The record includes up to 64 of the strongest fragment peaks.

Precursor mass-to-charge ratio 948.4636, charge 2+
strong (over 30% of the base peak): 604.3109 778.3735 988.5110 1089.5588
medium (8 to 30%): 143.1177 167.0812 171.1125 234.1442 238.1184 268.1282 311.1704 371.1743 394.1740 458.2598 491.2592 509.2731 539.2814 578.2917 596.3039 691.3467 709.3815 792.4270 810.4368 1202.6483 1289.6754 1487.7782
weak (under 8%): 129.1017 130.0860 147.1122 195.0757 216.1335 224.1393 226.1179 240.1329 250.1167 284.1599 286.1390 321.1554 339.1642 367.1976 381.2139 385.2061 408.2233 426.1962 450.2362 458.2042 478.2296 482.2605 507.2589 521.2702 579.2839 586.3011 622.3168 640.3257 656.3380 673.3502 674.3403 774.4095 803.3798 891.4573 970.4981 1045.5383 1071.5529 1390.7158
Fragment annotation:
mz,ion
129.1017,y1-H2O
130.0860,y1-NH3
143.1177,a2
147.1122,y1
171.1125,b2
216.1335,y2-H2O
224.1393,b3-H2O
234.1442,y2
268.1282,internal PTS-H2O
286.1390,internal PTS
311.1704,b4-H3PO4
371.1743,internal PLC(+57.02)
385.2061,internal PISS
394.1740,y3
408.2233,b5-H3PO4
458.2042,internal SPLC(+57.02)
482.2605,internal PISSP
507.2589,y4
509.2731,b6-H3PO4
586.3011,y5-H2O
596.3039,b7-H3PO4
604.3109,y5
691.3467,y6
709.3815,b8-H3PO4
778.3735,y7
810.4368,b9-H3PO4
891.4573,y8
970.4981,y9-H2O
988.5110,y9
1071.5529,y10-H2O
1089.5588,y10
1202.6483,y11
1289.6754,y12
1390.7158,y13
1487.7782,y14
Best hit: GLAS(+79.97)PTSITPISSPLC(+57.02)SK, probability 99%
Mods: phosphorylation on S4 and carbamidomethylation on C16
Monoisotopic mass: 1894.9111 Da
Error: +0.8 ppm
Share of listed intensity explained: 76%
Bond coverage: 15 of 17
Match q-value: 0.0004
Organism: Mus musculus
Measured neutral mass: 1894.913 Da
Residues the ladder does not order: G1-L2, A3-S4

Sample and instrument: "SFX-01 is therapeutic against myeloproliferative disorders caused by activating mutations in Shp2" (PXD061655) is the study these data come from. Sample: Mus musculus. The study tests whether the sulforaphane complex SFX-01 inhibits hyperactive Shp2 in a Ptpn11 D61G mouse model of Noonan syndrome. For phosphoproteomics, CD11b+ myeloid bone marrow cells from wild-type or Ptpn11 D61G heterozygous mice were treated with PBS or 10 µM SFX-01 for 2 h, and their phosphopeptides were profiled. Sample details: material: CD11b+ myeloid bone marrow cells; genotype: Ptpn11 D61G heterozygous; time: 2 h; medium: serum-free medium; extract: TiO2-enriched phosphopeptides. The protease used was trypsin. Acquisition instrument: Q Exactive.